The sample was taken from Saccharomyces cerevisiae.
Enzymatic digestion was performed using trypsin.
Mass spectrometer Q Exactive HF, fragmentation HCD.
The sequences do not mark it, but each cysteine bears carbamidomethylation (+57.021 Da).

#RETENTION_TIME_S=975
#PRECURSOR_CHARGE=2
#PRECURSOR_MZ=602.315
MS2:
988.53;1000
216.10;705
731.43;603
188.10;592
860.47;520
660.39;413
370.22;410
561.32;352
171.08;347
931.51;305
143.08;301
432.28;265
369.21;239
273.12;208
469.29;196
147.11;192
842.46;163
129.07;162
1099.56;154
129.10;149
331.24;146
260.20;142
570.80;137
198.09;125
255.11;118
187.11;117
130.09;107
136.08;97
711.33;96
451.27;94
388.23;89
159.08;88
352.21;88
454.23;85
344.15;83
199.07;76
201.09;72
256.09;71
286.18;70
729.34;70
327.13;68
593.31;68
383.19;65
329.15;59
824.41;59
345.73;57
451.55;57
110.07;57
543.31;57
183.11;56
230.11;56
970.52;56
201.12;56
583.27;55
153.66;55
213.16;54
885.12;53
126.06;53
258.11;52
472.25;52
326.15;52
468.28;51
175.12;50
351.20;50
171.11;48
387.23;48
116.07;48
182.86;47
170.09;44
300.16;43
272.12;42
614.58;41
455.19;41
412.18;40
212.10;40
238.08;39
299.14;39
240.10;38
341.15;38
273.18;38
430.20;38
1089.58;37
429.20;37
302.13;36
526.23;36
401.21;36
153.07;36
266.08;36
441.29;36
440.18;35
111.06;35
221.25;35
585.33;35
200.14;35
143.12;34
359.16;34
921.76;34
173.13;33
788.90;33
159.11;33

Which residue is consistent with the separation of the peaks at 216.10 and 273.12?
Subtraction gives 57.02, which matches the residue mass of glycine (G) (57.02).

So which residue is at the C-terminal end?
That is lysine (K).

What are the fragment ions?
147.11	y1 +K
260.20	y2 +L
331.24	y3 +A
432.28	y4 +T
561.32	y5 +E
660.39	y6 +V
731.43	y7 +A
860.47	y8 +E
931.51	y9 +A
988.53	y10 +G
1089.58	y11 +T
216.10	b2 +NT
273.12	b3 +G
344.15	b4 +A
129.10	y1-H2O
130.09	y1-NH3
543.31	y5-H2O
842.46	y8-H2O
970.52	y10-H2O
198.09	b2-H2O
199.07	b2-NH3
255.11	b3-H2O
256.09	b3-NH3
326.15	b4-H2O
327.13	b4-NH3
455.19	b5-H2O
526.23	b6-H2O
188.10	a2
593.31	precursor-H2O(2+)
129.07	internal GA
143.12	internal AV-CO
159.08	internal TG
171.11	internal AV
201.09	internal AE
212.10	internal TGA-H2O
230.11	internal TGA
240.10	internal GAE-H2O
258.11	internal GAE
272.12	internal AEA
286.18	internal TAL
300.16	internal EAV
302.13	internal ETA
329.15	internal GAEA
359.16	internal TGAE
401.21	internal AVET
429.20	internal EAVE

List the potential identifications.
NTGAEAVETALK, confident

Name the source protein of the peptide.
Ornithine aminotransferase (CAR2, P07991), residues 108 to 119.

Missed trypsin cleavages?
Zero missed sites.